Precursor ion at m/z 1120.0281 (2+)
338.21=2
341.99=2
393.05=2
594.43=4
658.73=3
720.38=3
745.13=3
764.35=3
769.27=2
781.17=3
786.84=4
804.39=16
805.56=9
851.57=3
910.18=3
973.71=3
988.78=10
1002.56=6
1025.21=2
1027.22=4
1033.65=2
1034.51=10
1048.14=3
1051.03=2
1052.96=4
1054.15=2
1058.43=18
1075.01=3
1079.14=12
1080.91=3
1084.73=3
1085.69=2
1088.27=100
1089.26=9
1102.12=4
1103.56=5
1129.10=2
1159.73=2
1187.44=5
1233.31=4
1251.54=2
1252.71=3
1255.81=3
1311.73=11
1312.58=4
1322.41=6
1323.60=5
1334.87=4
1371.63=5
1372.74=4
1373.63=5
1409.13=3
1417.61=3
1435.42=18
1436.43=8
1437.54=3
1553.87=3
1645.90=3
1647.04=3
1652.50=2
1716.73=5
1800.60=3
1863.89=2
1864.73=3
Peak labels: 594.43 is y5, 804.39 is y7 +PL, 988.78 is y9 +AL, 1311.73 is y12 +GHE, 1251.54 is b11, 1322.41 is b12 +A, 1435.42 is b13 +L, 1645.90 is b15 +PL, 1716.73 is b16 +A, 1863.89 is b17 +F, 910.18 is b8-H2O, 1233.31 is b11-H2O, 1417.61 is b13-H2O, 805.56 is y7 13C, 1312.58 is y12 13C, 1323.60 is b12 13C, 1436.43 is b13 13C, 1647.04 is b15 13C
First choice: GETFSC[Carbamidomethyl]M[Oxidation]VGHEALPLAFTQK 90%
Modified residues: carbamidomethylation on C6 and oxidation on M7 | Mass error: -1.5 ppm | Bonds covered: 7 of 19 | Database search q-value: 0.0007 | Neutral mass: 2238.042 Da

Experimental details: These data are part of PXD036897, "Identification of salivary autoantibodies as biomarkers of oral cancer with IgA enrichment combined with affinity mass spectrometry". The sample material stems from Homo sapiens. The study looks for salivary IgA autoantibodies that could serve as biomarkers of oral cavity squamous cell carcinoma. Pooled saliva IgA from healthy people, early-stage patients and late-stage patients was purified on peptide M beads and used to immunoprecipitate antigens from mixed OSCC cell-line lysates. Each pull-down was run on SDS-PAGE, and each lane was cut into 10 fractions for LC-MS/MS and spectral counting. The sample: run type: fraction series; strain: OECM-1 and SCC4 cell lysate (mixed); material: antigens immunoprecipitated with salivary IgA; treatment: pull-down with pooled salivary IgA (peptide M beads); extract: SDS-PAGE in-gel tryptic digest; fraction: gel slice 05. The protease used was trypsin. Peptides were fragmented with CID and the spectra were recorded on LTQ Orbitrap XL. Fragments were measured at unit resolution, so match them within 0.5 m/z.